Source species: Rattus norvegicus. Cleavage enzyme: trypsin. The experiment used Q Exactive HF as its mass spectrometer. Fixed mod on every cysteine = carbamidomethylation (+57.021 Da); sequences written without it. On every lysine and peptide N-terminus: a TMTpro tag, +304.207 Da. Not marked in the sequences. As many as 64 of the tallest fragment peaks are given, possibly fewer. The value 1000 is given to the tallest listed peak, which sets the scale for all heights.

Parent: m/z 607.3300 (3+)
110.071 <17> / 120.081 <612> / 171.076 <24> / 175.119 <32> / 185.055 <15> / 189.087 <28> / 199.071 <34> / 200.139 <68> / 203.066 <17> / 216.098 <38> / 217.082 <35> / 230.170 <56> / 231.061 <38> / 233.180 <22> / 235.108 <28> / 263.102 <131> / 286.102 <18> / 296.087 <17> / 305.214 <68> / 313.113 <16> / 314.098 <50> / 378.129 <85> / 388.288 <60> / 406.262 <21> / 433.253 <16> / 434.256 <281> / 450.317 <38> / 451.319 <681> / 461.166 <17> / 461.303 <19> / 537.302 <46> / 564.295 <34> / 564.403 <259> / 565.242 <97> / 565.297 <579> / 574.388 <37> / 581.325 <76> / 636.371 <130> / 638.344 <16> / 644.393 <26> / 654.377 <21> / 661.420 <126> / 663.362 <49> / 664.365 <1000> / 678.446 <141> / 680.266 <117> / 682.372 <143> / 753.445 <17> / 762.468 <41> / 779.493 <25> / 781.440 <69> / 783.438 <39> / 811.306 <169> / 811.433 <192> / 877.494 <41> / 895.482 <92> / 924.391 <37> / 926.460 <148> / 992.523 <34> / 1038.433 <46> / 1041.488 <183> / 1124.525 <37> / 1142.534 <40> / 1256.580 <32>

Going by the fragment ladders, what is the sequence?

Taking the precursor at m/z 607.3300 with its charge of 3+, we get a neutral mass of 1818.968 Da.

Reading from the C-terminal end, the y series starts at water plus a proton (19.018):
y1 451.319: +432.301 = K(+304.21)
y2 564.403: +113.084 = L/I
y3 678.446: +114.043 = N
y4 779.493: +101.047 = T
Subtract the last y ion from the whole peptide (MH+): 1040.48 = a stretch that the mass alone does not identify

In the b series, reading runs from the N-terminus and begins at a proton (1.007):
b1 434.256: +433.249 = E with the terminal +304.21
b2 565.297: +131.041 = M
b3 664.365: +99.068 = V
b4 811.433: +147.068 = F
b5 926.460: +115.027 = D
b6 1041.488: +115.028 = D
b7 1142.534: +101.046 = T
b8 1256.580: +114.046 = N
From the last b ion to the whole peptide (MH+, less water): 545.38 = a gap (could be K(+304.21) + L/I, in either order)

matched_peptide = EMVFDDTNLK; calculated_mass = 1818.968 Da. The ladders do not distinguish L from I.

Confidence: 99%
Fragment ions:
imm. F: 120.081
int DT-CO: 189.087
int DT-H2O: 199.071
int DD-CO: 203.066
int TN: 216.098
int DT: 217.082
int DD: 231.061
int FD-CO: 235.108
int FD: 263.102
tag ion: 305.214
int FDD: 378.129
a1: 406.262
b1: 434.256
y1: 451.319
a2: 537.302
y2: 564.403
b2: 565.297
a3: 636.371
y3-NH3: 661.420
b3: 664.365
y3: 678.446
y4-NH3: 762.468
y4: 779.493
a4: 783.438
b4: 811.433
y5-NH3: 877.494
b5: 926.460
y6-NH3: 992.523
b6: 1041.488
b7-H2O: 1124.525
b7: 1142.534
b8: 1256.580